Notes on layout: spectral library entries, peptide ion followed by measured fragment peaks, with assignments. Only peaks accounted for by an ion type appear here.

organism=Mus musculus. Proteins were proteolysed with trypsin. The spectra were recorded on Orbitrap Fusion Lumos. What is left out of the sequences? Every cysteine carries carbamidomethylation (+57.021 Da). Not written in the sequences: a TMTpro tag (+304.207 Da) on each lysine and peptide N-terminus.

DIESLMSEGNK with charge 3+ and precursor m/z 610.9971
305.214	575	cleaved tag
420.241	253	b1
451.319	999	y1
533.325	240	b2
565.362	177	y2
622.383	397	y3
662.368	399	b3
721.404	91	a4
731.389	796	b4-H2O
733.414	101	y4-H2O
749.398	845	b4
751.424	93	y4
834.488	128	a5
838.457	165	y5
844.471	208	b5-H2O
862.482	472	b5
1151.613	150	y8-H2O
Chance of being right: 99%

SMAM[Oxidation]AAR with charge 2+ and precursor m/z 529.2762
112.087	86	imm R-NH3
158.092	297	y1-NH3
175.119	999	y1
229.129	163	y2-NH3
246.155	153	y2
300.168	149	y3-NH3
305.214	191	cleaved tag
317.193	305	y3
364.251	147	a1
392.246	229	b1
400.229	75	y4-CH4SO
471.267	88	y5-CH4SO
495.291	69	a2
523.286	283	b2
566.328	121	a3
594.323	705	b3
602.305	87	y6-CH4SO
677.359	351	b4-CH4SO
741.358	95	b4
748.395	225	b5-CH4SO
Chance of being right: 98%

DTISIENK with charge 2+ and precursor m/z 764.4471
284.159	60	internal-TIS-H2O
302.170	66	internal-TIS
305.213	547	cleaved tag
420.240	999	b1
451.319	563	y1
493.293	198	a2
503.277	96	b2-H2O
521.287	823	b2
548.336	61	y2-NH3
565.361	522	y2
606.376	323	a3
616.361	109	b3-H2O
634.371	609	b3
676.392	101	y3-H2O
693.406	108	a4
694.403	544	y3
703.392	372	b4-H2O
721.403	810	b4
806.488	285	a5
816.475	220	b5-H2O
834.486	186	b5
894.518	388	y5
963.529	366	b6
1007.601	76	y6
1077.569	169	b7
1108.650	162	y7
Chance of being right: 99%

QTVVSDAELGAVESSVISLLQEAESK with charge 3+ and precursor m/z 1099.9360
171.112	53	internal-LG
201.086	117	internal-AE
201.123	61	internal-TV
229.118	82	internal-VE
242.149	63	internal-LQ
258.108	47	internal-QE
274.103	53	internal-SDA
284.123	50	internal-VSD-H2O
302.134	97	internal-VSD
305.214	151	cleaved tag
403.145	71	internal-SDAE
433.272	121	b1
451.319	471	y1
538.351	290	y2
615.378	96	b3-H2O
633.388	533	b3
667.393	152	y3
732.456	844	b4
738.430	199	y4
867.472	122	y5
916.504	153	b6-H2O
995.532	153	y6
1005.551	588	b7
1108.613	134	y7
1116.583	115	b8-H2O
1134.593	999	b8
1247.677	355	b9
1304.700	573	b10
1308.730	63	y9
1375.734	277	b11
1421.809	49	y10
1474.801	61	b12
Chance of being right: 99%